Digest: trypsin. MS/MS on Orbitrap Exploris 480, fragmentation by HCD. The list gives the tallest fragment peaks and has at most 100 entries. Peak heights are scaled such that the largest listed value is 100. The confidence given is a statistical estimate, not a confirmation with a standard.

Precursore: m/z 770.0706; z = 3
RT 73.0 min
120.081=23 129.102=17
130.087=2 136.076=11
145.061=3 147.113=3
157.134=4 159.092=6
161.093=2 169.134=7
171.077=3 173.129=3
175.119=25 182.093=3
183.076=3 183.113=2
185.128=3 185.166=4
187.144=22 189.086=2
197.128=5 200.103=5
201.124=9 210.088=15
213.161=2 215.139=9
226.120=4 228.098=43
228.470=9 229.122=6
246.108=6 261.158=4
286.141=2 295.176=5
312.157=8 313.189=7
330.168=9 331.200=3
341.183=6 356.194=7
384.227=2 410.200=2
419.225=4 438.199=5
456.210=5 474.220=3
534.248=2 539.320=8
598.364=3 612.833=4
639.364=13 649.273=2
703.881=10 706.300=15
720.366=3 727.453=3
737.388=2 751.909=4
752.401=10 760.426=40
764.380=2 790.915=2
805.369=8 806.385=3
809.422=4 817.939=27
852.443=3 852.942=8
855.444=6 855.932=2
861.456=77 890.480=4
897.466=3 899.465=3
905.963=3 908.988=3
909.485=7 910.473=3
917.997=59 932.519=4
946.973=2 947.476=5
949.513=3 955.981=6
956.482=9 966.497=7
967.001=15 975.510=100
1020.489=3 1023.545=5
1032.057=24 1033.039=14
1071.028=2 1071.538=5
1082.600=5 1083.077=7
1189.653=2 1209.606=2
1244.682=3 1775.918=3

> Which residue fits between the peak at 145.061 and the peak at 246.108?
A difference of 101.047 is observed; it matches threonine (T), residue mass 101.048.

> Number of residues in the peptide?
Number of residues: 20.

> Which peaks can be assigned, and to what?
y1 = 175.119, y5 = 737.388, y8++ = 539.320, y10++ = 639.364, y11++ = 703.881, y12++ = 760.426, y13++ = 817.939, y14++ = 861.456, y15++ = 917.997, y16++ = 975.510, y17++ = 1032.057, b2 = 145.061, b3 = 246.108, b5 = 474.220, y5-NH3 = 720.366, y7-NH3 = 932.519, y9-NH3 = 1189.653, y12-NH3++ = 751.909, y13-NH3++ = 809.422, y14-H2O++ = 852.443, y14-NH3++ = 852.942, y15-H2O++ = 908.988, y15-NH3++ = 909.485, y16-H2O++ = 966.497, y16-NH3++ = 967.001, y17-NH3++ = 1023.545, b3-H2O = 228.098, b4-H2O = 341.183, b5-H2O = 456.210, internal ST-CO = 161.093, internal ST-H2O = 171.077, internal LS-CO = 173.129, internal LS-H2O = 183.113, internal LV-CO = 185.166, internal TL-CO = 187.144, internal ST = 189.086, internal TL-H2O = 197.128, internal LS = 201.124, internal LV = 213.161, internal TL = 215.139, internal TLD-H2O = 312.157, internal TLD = 330.168, imm. F = 120.081

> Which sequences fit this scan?
1. GSTLDLSDLEAEKLVMFQRR, 99%

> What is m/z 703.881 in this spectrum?
The annotation at m/z 703.881 is y11++, which stands for the last 11 residues (EAEKLVMFQRR), charge 2+.

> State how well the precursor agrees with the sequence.
With a calculated m/z of 770.0704, the error comes to +0.3 ppm.

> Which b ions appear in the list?
b2, b3 and b5.

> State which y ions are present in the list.
y1, y5, y8, y10, y11, y12, y13, y14, y15, y16 and y17.